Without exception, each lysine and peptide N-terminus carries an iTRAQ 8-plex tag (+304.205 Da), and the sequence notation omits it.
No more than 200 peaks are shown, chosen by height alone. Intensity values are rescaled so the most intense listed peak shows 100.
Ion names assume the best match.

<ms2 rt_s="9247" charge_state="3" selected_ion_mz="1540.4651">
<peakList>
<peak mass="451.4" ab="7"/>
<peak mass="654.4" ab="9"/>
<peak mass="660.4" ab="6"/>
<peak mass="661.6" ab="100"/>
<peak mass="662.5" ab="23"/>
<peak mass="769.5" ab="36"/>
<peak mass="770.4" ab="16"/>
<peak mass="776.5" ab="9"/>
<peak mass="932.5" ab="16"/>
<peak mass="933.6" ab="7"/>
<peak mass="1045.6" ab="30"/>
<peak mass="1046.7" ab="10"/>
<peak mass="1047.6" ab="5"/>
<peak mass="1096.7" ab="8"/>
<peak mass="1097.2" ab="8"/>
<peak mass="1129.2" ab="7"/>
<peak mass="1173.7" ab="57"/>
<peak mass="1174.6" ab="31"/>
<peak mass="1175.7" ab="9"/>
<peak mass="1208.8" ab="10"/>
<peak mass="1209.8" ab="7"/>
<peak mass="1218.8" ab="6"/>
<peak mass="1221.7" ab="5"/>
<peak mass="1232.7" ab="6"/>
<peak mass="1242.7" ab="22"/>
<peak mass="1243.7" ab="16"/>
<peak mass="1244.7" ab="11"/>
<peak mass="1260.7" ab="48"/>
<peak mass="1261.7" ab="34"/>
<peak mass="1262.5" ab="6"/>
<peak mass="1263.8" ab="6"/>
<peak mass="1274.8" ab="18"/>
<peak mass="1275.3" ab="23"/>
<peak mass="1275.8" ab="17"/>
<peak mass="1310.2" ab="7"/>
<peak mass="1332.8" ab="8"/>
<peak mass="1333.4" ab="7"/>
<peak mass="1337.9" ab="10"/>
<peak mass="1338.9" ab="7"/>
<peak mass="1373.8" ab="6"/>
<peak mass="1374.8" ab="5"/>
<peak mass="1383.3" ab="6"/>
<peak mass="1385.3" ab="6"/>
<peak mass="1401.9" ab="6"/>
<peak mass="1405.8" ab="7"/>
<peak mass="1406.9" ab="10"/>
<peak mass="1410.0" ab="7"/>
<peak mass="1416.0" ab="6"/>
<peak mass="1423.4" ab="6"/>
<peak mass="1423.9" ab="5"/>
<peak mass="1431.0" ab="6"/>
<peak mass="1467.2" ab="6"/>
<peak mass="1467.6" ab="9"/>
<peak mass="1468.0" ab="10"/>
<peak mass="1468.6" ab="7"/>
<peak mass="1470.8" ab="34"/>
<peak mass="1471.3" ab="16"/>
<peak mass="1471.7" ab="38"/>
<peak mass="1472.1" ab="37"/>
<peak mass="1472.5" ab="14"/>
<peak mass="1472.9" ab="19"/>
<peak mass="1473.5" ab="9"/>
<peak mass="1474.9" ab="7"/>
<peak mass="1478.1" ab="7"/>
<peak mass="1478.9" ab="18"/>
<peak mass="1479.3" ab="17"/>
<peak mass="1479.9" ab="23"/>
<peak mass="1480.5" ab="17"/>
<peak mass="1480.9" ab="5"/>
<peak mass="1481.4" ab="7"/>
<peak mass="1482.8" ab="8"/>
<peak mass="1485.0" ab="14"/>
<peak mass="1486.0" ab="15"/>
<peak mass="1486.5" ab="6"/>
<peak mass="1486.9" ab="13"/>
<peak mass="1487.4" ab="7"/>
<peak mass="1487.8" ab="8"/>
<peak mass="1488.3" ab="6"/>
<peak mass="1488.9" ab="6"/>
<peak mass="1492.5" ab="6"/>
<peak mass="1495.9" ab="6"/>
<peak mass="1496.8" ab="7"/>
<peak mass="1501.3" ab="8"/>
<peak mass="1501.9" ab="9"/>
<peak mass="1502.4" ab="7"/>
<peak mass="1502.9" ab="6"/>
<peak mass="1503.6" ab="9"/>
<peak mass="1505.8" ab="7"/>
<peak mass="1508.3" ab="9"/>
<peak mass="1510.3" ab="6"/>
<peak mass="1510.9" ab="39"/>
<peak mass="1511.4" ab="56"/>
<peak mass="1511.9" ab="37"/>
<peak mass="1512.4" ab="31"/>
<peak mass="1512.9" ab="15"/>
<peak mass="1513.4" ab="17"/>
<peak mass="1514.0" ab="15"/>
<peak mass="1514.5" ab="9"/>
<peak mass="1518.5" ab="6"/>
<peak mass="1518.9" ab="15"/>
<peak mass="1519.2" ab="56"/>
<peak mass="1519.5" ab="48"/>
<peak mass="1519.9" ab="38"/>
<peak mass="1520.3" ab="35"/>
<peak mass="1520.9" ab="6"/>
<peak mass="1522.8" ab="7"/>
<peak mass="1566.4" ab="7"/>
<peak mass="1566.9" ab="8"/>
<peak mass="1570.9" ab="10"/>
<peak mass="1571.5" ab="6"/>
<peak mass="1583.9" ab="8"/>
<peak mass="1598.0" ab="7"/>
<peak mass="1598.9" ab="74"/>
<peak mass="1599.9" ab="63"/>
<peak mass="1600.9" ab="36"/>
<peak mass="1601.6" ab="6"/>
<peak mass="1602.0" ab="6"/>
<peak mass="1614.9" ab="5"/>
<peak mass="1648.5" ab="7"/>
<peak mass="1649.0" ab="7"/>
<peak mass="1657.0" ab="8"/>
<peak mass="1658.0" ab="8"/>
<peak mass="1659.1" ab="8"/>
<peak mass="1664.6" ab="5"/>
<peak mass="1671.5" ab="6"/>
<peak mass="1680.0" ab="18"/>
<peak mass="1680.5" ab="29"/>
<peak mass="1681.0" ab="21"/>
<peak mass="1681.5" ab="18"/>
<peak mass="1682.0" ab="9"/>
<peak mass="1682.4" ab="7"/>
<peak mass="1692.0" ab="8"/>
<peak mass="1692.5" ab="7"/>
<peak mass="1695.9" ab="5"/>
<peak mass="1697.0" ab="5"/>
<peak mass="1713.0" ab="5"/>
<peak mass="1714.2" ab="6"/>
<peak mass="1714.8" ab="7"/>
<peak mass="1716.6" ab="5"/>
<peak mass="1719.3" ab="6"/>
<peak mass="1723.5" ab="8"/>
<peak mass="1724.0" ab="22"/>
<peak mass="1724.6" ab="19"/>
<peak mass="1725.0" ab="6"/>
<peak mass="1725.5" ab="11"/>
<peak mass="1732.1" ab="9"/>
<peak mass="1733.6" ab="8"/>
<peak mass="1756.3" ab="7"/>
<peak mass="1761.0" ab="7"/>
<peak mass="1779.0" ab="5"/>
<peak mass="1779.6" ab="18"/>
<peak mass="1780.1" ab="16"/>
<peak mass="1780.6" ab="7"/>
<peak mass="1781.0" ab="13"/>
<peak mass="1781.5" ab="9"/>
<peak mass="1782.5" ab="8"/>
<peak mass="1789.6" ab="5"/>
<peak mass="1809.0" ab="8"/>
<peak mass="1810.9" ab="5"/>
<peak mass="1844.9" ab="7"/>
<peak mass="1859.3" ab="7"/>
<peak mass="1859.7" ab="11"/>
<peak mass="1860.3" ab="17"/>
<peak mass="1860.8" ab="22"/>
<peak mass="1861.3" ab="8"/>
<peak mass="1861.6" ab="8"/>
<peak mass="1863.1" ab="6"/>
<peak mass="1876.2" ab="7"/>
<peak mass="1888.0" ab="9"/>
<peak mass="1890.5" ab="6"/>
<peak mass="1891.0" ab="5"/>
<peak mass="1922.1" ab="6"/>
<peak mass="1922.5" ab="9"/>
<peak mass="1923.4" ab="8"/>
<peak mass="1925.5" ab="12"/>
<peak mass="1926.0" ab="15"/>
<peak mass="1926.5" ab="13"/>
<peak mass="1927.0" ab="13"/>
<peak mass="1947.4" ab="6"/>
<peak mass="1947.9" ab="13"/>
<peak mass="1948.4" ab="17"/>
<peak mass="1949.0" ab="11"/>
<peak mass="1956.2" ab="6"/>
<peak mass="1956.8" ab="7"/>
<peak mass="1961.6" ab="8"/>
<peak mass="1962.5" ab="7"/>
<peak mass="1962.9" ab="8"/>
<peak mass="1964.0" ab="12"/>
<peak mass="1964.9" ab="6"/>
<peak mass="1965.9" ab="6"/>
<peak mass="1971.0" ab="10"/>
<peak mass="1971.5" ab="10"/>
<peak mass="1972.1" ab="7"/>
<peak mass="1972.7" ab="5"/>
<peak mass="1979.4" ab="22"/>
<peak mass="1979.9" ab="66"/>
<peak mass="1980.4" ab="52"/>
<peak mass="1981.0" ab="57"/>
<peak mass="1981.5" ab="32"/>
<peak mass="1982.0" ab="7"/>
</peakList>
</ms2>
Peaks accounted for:
m/z 451.4: y1
m/z 654.4: b3
m/z 661.6: y3
m/z 662.5: y3 13C
m/z 769.5: b4
m/z 770.4: b4 13C
m/z 776.5: y4
m/z 932.5: b5
m/z 933.6: b5 13C
m/z 1045.6: b6
m/z 1046.7: b6 13C
m/z 1173.7: b7
m/z 1174.6: b7 13C
m/z 1208.8: y5
m/z 1209.8: y5 13C
m/z 1242.7: b8-H2O
m/z 1243.7: b8-H2O 13C
m/z 1260.7: b8
m/z 1261.7: b8 13C
m/z 1275.3: y16++
m/z 1332.8: y17++
m/z 1337.9: y6
m/z 1338.9: y6 13C
m/z 1468.0: y7-NH3
m/z 1470.8: b10
m/z 1485.0: y7
m/z 1486.0: y7 13C
m/z 1511.4: y20++
m/z 1519.2: b23++
m/z 1583.9: y8
m/z 1598.9: b11
m/z 1599.9: b11 13C
m/z 1680.5: y23++
m/z 1695.9: b12
m/z 1697.0: b12 13C
m/z 1713.0: y9
m/z 1714.2: y9 13C
m/z 1724.0: y24++
m/z 1809.0: b13
m/z 1876.2: y10
m/z 1922.5: b27++
m/z 1926.0: y27++
m/z 1971.0: b28-H2O++
m/z 1979.9: b28++
Possible sequences:
  GYEDYLQSPLQPLM[+15.9949]DN[+0.9840]LESQTYEVFEKDPIK 0.35
  GYEDYLQSPLQPLM[+15.9949]DNLESQ[+0.9840]TYEVFEKDPIK 0.30
  GYEDYLQSPLQ[+0.9840]PLM[+15.9949]DNLESQTYEVFEKDPIK 0.15
  GYEDYLQSPLQPLM[+15.9949]DNLESQTYEVFEKDPIK isolated at M+1 0.10
Measured neutral mass: 4618.373 Da

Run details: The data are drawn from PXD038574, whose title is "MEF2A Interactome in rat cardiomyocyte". In terms of species, the sample is from Rattus norvegicus. Sample details: strain: Sprague Dawley; material: primary neonatal cardiomyocytes; treatment: anti-Flag immunoprecipitation; medium: DMEM/F12 with 10% fetal bovine serum; mixed conditions: 3 Flag-MEF2A transfected and 3 non-transfected control IPs. The digest was prepared with trypsin. Acquired on Orbitrap Fusion with CID. Low-resolution MS/MS; allow 0.5 m/z on fragment masses.